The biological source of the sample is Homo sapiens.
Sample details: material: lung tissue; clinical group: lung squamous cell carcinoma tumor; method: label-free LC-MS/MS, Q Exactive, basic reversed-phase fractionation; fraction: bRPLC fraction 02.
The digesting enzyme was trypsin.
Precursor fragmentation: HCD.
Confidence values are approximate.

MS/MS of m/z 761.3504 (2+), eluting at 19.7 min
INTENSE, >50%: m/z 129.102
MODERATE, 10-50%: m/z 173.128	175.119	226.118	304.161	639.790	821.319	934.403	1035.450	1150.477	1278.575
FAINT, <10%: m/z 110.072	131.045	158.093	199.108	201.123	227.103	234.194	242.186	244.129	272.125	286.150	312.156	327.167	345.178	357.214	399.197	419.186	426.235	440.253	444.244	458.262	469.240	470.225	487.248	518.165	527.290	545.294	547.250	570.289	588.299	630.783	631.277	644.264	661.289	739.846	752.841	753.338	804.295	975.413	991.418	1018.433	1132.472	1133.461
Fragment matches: b1 = 131.05, y1-NH3 = 158.09, y1 = 175.12, b2-H2O = 226.12, internal-IK = 242.19, b2 = 244.13, y2-H2O = 286.15, y2 = 304.16, internal-KDT-H2O = 327.17, internal-KDT = 345.18, internal-IKD = 357.21, y3 = 419.19, internal-IKDT = 458.26, b4-H2O = 469.24, b4-NH3 = 470.23, b4 = 487.25, internal-C(+57.02)NQD = 518.17, y4 = 547.25, b5-H2O = 570.29, b5 = 588.30, y10-H2O++ = 630.78, y10-NH3++ = 631.28, y10++ = 639.79, y5-NH3 = 644.26, y5 = 661.29, p-NH3++ = 752.84, p-NH3++ 13C = 753.34, y6-NH3 = 804.30, y6 = 821.32, y7 = 934.40, y8-NH3 = 1018.43, y8 = 1035.45, y9-H2O = 1132.47, y9-NH3 = 1133.46, y9 = 1150.48, y10 = 1278.58
Assignment: (+43.01)-SIKDTIC(+57.02)NQDER [confident, 99%]
Chemical formula: C59H100N20O25S
Monoisotopic mass: 1520.6889 Da
Explained intensity: 66%
Cleavages seen: 11 of 11
From protein: Coronin-1C (CORO1C, Q9ULV4)
Location: 450-461
Neutral mass: 1520.686 Da